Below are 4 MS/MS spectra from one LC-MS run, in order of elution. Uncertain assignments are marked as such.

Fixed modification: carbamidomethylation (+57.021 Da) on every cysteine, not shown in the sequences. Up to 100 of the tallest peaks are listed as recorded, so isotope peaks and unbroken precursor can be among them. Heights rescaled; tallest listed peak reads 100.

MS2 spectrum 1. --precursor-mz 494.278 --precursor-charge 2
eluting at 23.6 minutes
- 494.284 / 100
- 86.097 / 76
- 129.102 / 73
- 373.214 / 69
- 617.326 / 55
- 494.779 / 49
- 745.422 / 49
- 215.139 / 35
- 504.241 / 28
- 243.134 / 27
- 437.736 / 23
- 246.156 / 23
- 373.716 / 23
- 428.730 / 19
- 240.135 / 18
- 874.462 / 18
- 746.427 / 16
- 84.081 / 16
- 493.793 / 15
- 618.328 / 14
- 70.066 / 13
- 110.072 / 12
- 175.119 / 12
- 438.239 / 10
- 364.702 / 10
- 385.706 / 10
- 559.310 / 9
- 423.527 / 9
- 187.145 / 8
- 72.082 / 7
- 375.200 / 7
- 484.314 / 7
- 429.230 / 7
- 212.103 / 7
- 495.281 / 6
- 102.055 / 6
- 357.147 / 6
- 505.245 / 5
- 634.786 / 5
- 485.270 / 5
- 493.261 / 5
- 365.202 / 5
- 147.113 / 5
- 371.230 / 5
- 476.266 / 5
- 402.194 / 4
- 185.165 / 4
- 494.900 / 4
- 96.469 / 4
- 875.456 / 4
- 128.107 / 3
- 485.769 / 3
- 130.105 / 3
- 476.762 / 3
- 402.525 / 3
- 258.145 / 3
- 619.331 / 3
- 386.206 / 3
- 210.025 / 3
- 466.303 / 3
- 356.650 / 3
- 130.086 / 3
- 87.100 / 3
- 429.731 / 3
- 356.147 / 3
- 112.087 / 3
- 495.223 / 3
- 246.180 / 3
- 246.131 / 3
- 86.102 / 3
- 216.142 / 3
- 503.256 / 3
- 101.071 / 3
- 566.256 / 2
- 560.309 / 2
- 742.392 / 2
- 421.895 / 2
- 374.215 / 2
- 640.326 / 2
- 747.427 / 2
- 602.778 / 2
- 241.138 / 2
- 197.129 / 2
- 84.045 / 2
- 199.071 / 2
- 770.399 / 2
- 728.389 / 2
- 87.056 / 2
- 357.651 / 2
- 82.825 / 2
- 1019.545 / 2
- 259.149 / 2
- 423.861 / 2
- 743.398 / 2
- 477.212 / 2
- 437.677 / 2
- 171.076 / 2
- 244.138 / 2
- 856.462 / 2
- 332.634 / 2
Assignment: IEKLEEAR
Est. probability: 98%
Mods: none | Formula: C42H74N12O15 | Calculated mass: 986.5397 Da | Cleavages seen: 7 of 7 | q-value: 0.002
Annotated peaks: Imm-E-H2O at 84.045 | Imm-K-NH3 at 84.081 | Imm-L/I at 86.097 | Imm-L/I isotope at 87.100 | Imm-E at 102.055 | Imm-R-NH3 at 112.087 | y1+ at 175.119 | a2+ at 215.139 | a2+ isotope at 216.142 | internal-EK-H2O at 240.135 | internal-EK-H2O isotope at 241.138 | b2+ at 243.134 | b2+ isotope at 244.138 | y2+ at 246.156 | internal-EK at 258.145 | y6-NH3++ at 364.702 | y6-NH3++ isotope at 365.202 | b3+ at 371.230 | y6++ at 373.214 | y6++ isotope at 373.716 | y6++ 2nd isotope at 374.215 | y3+ at 375.200 | y7-H2O++ at 428.730 | y7-H2O++ isotope at 429.230 | y7-H2O++ 2nd isotope at 429.731 | y7++ at 437.736 | y7++ isotope at 438.239 | b4-H2O+ at 466.303 | b4+ at 484.314 | precursor-H2O++ at 485.270 | precursor-H2O++ isotope at 485.769 | y4+ at 504.241 | y4+ isotope at 505.245 | y5+ at 617.326 | y5+ isotope at 618.328 | y5+ 2nd isotope at 619.331 | y6-NH3+ at 728.389 | b6+ at 742.392 | b6+ isotope at 743.398 | y6+ at 745.422 | y6+ isotope at 746.427 | y6+ 2nd isotope at 747.427 | y7+ at 874.462

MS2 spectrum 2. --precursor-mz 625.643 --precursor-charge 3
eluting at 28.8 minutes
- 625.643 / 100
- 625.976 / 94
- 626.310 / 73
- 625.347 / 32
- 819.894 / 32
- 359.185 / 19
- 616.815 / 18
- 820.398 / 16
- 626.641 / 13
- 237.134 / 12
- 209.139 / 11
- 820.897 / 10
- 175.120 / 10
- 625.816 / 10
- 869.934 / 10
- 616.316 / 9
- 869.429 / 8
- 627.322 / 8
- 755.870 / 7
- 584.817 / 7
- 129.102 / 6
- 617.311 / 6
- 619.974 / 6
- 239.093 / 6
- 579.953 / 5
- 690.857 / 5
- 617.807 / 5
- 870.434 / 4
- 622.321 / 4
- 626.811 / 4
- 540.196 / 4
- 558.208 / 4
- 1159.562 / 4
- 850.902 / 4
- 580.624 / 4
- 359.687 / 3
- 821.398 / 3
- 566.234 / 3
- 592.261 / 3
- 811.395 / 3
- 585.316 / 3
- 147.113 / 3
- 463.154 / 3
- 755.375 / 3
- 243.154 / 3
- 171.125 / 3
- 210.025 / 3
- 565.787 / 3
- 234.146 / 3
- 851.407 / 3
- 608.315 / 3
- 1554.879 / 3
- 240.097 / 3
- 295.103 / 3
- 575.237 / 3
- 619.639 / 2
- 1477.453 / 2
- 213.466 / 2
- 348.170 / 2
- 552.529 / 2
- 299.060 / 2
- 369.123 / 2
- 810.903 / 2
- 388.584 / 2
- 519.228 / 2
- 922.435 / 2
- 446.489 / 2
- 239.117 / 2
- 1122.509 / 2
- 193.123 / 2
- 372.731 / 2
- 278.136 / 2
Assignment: HVEEHLIQGDSRPSDR
Est. probability: 98%
Mods: none | Formula: C77H123N27O28 | Calculated mass: 1873.9031 Da | Cleavages seen: 8 of 15 | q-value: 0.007 | Species: Pristionchus pacificus
Annotated peaks: y1+ at 175.120 | a2+ at 209.139 | b2+ at 237.134 | b3-H2O+ at 348.170 | y6++ at 359.185 | y6++ isotope at 359.687 | y10++ at 565.787 | y15+++ at 579.953 | precursor-H2O+++ at 619.639 | y11++ at 622.321 | precursor+++ at 625.643 | precursor+++ isotope at 625.976 | precursor+++ 2nd isotope at 626.310 | precursor+++ 3rd isotope at 626.641 | y12++ at 690.857 | y13++ at 755.375 | y14++ at 819.894 | y14++ isotope at 820.398 | y14++ 2nd isotope at 820.897 | y14++ 3rd isotope at 821.398 | b15++ at 850.902 | b15++ isotope at 851.407 | y15++ at 869.429 | y15++ isotope at 869.934 | y15++ 2nd isotope at 870.434

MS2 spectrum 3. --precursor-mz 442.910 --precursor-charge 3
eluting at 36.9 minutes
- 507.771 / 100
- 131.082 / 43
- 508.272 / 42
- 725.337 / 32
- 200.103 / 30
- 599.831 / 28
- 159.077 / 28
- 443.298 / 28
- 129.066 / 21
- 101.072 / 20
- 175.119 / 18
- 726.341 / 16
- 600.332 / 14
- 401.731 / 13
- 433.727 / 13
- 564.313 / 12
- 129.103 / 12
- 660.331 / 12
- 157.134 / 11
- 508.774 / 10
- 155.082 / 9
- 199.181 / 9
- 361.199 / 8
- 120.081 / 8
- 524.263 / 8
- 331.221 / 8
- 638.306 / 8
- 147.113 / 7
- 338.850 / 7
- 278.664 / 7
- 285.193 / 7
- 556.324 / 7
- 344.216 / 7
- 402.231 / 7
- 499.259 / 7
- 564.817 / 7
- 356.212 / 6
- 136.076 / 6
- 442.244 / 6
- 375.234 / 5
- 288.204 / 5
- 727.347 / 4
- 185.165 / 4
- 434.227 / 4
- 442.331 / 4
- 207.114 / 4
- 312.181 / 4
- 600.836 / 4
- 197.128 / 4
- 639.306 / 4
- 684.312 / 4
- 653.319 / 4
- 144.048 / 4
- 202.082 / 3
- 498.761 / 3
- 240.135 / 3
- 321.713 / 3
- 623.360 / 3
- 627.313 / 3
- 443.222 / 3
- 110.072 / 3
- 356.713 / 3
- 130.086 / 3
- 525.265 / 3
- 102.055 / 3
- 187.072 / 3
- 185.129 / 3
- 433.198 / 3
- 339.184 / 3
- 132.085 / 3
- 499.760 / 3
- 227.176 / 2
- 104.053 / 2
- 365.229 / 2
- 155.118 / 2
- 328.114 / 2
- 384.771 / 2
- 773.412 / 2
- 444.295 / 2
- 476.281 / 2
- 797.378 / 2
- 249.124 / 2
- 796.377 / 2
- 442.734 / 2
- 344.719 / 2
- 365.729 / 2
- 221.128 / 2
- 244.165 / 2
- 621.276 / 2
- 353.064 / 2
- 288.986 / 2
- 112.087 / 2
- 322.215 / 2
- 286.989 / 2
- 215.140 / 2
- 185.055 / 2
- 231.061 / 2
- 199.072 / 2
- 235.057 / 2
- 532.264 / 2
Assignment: GAAIPDDLKDRR
Est. probability: 98%
Mods: none | Formula: C55H95N19O19 | Calculated mass: 1325.7052 Da | Cleavages seen: 7 of 11 | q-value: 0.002 | Species: Pristionchus pacificus
Annotated peaks: a2+ at 101.072 | Imm-R-NH3 at 112.087 | b2+ at 129.066 | internal-AI-CO at 157.134 | y1+ at 175.119 | internal-AI at 185.129 | b3+ at 200.103 | internal-DD at 231.061 | internal-PDD at 328.114 | y2+ at 331.221 | y5++ at 344.216 | y5++ isotope at 344.719 | y6++ at 401.731 | y6++ isotope at 402.231 | y8-NH3++ at 499.259 | y8-NH3++ isotope at 499.760 | y8++ at 507.771 | y8++ isotope at 508.272 | y8++ 2nd isotope at 508.774 | y9++ at 564.313 | y9++ isotope at 564.817 | y10++ at 599.831 | y10++ isotope at 600.332 | y10++ 2nd isotope at 600.836
Likely co-fragmented peptide: SASNYWR (2+), giving b2+ at 159.077 | y2+ at 361.199 | y3+ at 524.263 | y4+ at 638.306 | y5+ at 725.337 | y6+ at 796.377

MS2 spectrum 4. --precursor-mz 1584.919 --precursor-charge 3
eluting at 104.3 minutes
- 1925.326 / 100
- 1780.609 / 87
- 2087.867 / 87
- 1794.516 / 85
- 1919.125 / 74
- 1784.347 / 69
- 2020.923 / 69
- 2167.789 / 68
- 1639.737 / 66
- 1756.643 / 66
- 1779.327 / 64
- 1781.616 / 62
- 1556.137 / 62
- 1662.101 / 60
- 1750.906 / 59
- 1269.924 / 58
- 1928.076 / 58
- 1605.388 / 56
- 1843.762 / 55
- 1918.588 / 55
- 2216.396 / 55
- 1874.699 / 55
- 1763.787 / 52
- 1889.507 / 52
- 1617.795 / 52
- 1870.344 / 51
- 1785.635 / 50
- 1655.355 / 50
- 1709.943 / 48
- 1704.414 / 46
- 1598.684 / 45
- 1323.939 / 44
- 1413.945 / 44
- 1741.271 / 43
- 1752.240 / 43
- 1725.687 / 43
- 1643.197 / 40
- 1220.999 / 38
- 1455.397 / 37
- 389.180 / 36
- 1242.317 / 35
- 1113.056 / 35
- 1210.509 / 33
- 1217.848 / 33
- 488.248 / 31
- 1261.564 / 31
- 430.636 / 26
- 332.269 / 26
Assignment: no confident match

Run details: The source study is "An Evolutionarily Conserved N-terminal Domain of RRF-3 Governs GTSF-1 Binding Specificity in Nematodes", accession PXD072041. The study covers Caenorhabditis briggsae and Pristionchus pacificus. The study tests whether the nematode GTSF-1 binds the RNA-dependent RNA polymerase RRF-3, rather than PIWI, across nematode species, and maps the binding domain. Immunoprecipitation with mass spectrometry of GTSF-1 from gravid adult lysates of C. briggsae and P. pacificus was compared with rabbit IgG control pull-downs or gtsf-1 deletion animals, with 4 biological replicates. The sample: material: whole animals (gravid adults); genotype: wild type; treatment: IgG control (rabbit IgG); time: adult; extract: immunoprecipitation. Digestion enzyme: trypsin. Run on Q Exactive Plus, fragmented with HCD.